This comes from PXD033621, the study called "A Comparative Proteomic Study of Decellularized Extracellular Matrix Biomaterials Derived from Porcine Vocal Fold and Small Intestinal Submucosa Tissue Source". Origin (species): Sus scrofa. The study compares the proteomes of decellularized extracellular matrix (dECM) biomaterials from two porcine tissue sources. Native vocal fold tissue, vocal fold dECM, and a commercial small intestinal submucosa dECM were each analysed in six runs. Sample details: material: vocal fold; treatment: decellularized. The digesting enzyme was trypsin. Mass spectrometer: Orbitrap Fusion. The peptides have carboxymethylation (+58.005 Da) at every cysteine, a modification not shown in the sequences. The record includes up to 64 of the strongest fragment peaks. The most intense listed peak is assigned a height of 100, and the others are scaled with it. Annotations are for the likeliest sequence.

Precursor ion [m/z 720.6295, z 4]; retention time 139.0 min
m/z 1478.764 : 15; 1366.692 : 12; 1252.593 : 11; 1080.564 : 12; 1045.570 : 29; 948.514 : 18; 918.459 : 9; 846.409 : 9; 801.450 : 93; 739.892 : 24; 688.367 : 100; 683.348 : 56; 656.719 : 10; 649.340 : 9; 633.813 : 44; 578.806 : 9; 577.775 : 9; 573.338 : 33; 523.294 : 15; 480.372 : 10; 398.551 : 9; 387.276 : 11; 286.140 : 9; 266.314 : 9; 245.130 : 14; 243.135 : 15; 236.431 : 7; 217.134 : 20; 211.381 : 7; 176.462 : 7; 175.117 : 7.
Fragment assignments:
m/z 175.117: y1+ +R
m/z 387.276: y3+ +VI
m/z 573.338: y5+ +GE
m/z 688.367: y6+ +N[+0.9840]
m/z 801.450: y7+ +L
m/z 948.514: y8+ +F
m/z 1045.570: y9+ +P
m/z 523.294: y9++
m/z 286.140: b3+ +LGD
m/z 633.813: b12++
m/z 683.348: b13++ +V
m/z 1478.764: b14+ +I
m/z 739.892: b14++
m/z 217.134: int. PF-CO
m/z 243.135: int. IE
m/z 245.130: int. PF
Leading candidate: LGDPAEYAHLAQVIIENPFLN[+0.9840]GEVIR
Probability correct: 90%
PTMs: deamidation on N21; Formula: C131H203N33O40; Theoretical neutral mass: 2878.4865 Da; Precursor error: +0.8 ppm; Share of listed intensity explained: 78%; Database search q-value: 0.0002; Species: Sus scrofa; Observed mass: 2878.489 Da; Residues the ladder does not order: L1-D3, P4-Q12, I15-N17, G22-E23, V24-I25